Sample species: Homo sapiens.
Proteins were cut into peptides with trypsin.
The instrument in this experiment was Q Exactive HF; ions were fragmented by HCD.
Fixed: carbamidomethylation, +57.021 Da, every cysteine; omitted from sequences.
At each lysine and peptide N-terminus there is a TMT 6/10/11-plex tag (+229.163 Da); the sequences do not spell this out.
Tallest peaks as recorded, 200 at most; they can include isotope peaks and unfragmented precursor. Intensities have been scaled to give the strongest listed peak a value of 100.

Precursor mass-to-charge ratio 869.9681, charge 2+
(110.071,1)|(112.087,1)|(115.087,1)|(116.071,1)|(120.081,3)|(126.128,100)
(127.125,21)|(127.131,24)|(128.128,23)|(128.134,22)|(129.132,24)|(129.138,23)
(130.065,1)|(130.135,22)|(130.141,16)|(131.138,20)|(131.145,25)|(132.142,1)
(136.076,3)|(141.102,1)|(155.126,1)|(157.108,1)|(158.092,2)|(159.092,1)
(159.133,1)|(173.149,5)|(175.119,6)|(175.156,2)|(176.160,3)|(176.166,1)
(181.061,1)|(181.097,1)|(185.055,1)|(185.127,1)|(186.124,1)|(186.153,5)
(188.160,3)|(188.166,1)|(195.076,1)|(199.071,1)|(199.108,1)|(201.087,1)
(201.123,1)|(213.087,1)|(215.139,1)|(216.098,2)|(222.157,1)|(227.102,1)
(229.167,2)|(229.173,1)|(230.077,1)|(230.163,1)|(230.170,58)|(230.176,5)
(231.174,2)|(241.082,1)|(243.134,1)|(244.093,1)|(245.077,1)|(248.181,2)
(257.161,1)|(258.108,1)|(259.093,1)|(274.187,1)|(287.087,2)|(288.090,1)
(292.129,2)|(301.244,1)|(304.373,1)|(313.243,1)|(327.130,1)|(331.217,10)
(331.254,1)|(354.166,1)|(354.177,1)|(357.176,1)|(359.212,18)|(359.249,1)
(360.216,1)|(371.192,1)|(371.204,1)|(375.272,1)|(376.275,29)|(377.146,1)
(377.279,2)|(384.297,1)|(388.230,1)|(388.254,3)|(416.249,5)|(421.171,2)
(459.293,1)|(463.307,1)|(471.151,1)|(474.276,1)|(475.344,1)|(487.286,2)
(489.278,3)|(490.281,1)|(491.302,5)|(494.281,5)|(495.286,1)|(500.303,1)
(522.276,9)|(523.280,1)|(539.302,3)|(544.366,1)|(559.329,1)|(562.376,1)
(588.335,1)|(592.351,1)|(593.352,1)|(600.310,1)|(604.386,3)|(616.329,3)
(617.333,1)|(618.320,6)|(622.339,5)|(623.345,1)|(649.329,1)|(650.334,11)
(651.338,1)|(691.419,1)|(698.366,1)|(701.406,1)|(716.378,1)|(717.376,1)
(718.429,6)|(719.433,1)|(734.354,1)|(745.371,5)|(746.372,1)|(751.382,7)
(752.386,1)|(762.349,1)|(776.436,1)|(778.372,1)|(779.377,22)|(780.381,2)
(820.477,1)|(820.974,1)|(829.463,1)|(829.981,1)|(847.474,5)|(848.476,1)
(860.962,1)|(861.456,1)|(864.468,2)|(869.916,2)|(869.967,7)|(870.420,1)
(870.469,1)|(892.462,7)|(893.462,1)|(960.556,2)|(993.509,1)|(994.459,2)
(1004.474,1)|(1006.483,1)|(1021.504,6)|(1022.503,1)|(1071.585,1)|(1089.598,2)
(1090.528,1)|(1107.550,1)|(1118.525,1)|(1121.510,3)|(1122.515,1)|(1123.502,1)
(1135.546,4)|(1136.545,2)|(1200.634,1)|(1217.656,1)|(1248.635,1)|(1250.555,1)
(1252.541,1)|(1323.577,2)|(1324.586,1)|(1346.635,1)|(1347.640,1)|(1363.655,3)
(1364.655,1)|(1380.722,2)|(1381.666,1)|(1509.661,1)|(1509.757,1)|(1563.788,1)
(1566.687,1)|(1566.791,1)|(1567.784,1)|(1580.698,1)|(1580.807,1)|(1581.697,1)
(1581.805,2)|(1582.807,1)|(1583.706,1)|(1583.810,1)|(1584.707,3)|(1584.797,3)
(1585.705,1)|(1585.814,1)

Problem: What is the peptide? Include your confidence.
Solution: EYQEIENLDK, 0.99

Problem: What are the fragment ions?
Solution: 126.128 -> reporter ion | 230.170 -> cleaved tag | 376.275 -> y1 | 131.145 -> reporter ion | 127.131 -> reporter ion | 129.132 -> reporter ion | 128.128 -> reporter ion | 129.138 -> reporter ion | 130.135 -> reporter ion | 779.377 -> b4 | 128.134 -> reporter ion | 127.125 -> reporter ion | 131.138 -> reporter ion | 359.212 -> b1 | 130.141 -> reporter ion | 650.334 -> b3 | 331.217 -> a1 | 522.276 -> b2 | 869.967 -> precursor++ | 751.382 -> a4 | 892.462 -> b5 | 718.429 -> y4 | 1021.504 -> b6 | 847.474 -> y5 | 491.302 -> y2 | 494.281 -> a2 | 622.339 -> a3 | 1135.546 -> b7 | 136.076 -> imm. Y | 1363.655 -> b9 | 604.386 -> y3 | 231.174 -> cleaved tag isotope | 780.381 -> b4 isotope | 1089.598 -> y7 | 960.556 -> y6 | 377.279 -> y1 isotope | 864.468 -> a5 | 1380.722 -> y9 | 421.171 -> int. YQE | 1136.545 -> b7 isotope | 216.098 -> int. EN-CO | 292.129 -> int. YQ | 860.962 -> precursor-H2O++ | 829.463 -> y5-H2O | 993.509 -> a6 | 651.338 -> b3 isotope | 870.469 -> precursor++ isotope | 1248.635 -> b8 | 1217.656 -> y8 | 360.216 -> b1 isotope | 258.108 -> int. QE | 752.386 -> a4 isotope | 1022.503 -> b6 isotope | 1107.550 -> a7 | 1364.655 -> b9 isotope | 523.280 -> b2 isotope | 848.476 -> y5 isotope | 861.456 -> precursor-H2O++ isotope | 243.134 -> int. EI | 1346.635 -> b9-NH3 | 1200.634 -> y8-NH3 | 244.093 -> int. EN | 215.139 -> int. EI-CO | 371.192 -> int. QEI | 1071.585 -> y7-H2O | 701.406 -> y4-NH3 | 357.176 -> int. IEN | 623.345 -> a3 isotope | 1004.474 -> b6-NH3 | 719.433 -> y4 isotope | 474.276 -> y2-NH3 | 359.249 -> y1-NH3 | 132.142 -> reporter ion isotope | 1118.525 -> b7-NH3 | 762.349 -> b4-NH3 | 1347.640 -> b9-NH3 isotope | 893.462 -> b5 isotope | 495.286 -> a2 isotope

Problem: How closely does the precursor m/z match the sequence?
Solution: Calculated m/z: 869.9668; error: +1.5 ppm.

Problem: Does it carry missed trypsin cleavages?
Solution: Zero missed sites.